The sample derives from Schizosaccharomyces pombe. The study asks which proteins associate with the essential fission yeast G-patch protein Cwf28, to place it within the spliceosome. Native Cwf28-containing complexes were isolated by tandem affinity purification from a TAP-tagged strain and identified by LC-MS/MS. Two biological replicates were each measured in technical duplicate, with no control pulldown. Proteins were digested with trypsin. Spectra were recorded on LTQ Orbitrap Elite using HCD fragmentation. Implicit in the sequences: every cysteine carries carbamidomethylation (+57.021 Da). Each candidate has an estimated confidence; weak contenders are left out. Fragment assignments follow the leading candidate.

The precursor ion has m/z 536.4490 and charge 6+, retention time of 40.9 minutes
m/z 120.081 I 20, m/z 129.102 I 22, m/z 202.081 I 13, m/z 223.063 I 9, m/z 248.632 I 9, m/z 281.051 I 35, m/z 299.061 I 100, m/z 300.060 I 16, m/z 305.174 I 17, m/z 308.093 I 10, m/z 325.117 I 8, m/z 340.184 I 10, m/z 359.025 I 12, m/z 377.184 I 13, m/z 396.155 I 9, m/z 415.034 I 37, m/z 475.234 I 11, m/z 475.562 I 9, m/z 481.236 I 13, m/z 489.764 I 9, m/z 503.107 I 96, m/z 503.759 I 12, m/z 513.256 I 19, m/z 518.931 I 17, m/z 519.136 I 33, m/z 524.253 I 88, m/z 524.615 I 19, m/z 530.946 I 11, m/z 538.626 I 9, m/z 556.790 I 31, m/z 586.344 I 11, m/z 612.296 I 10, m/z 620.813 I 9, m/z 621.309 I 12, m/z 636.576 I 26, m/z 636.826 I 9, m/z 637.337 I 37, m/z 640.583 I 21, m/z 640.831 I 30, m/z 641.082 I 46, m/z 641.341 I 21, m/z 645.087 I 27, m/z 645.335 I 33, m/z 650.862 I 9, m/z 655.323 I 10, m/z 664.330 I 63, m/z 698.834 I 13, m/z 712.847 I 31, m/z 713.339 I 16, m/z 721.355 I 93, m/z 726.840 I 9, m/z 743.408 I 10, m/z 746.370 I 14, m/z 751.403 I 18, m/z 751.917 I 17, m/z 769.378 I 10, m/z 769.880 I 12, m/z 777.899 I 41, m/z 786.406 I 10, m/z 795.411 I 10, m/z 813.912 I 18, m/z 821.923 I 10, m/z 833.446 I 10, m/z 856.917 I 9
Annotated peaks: 556.790 is y9++; 620.813 is y10++ +Q; 664.330 is y11++ +S; 721.355 is y12++ +N; 481.236 is y12+++; 777.899 is y13++ +L; 518.931 is y13+++; 856.917 is y15++ +SA; 377.184 is b3+ +KTM(ox); 524.253 is b4+ +F; 637.337 is b5+ +L; 833.446 is b7+ +PV; 586.344 is b10++ +KPL; 650.862 is b11++ +E; 751.403 is b13++ +SN; 129.102 is y1-H2O+; 612.296 is y10-NH3++; 655.323 is y11-H2O++; 712.847 is y12-NH3++; 769.378 is y13-NH3++; 786.406 is b14-NH3++; 821.923 is b15-NH3++; 340.184 is int. PLE; 396.155 is int. TM(ox)F; 120.081 is immonium F; 621.309 is y10++ 13C; 769.880 is y13-NH3++ 13C
Candidate sequences:
#1 KTM(ox)FLPVKPLESNSALNSQNEHTEVQKK	90%
Calculated monoisotopic mass: 3212.6500 Da
Precursor error: +0.1 ppm
Bond coverage: 12 of 27
Source protein: Pre-mRNA-splicing factor cwf28 (cwf28, O43031)
Protein positions: 247-274
Protein's organism: Schizosaccharomyces pombe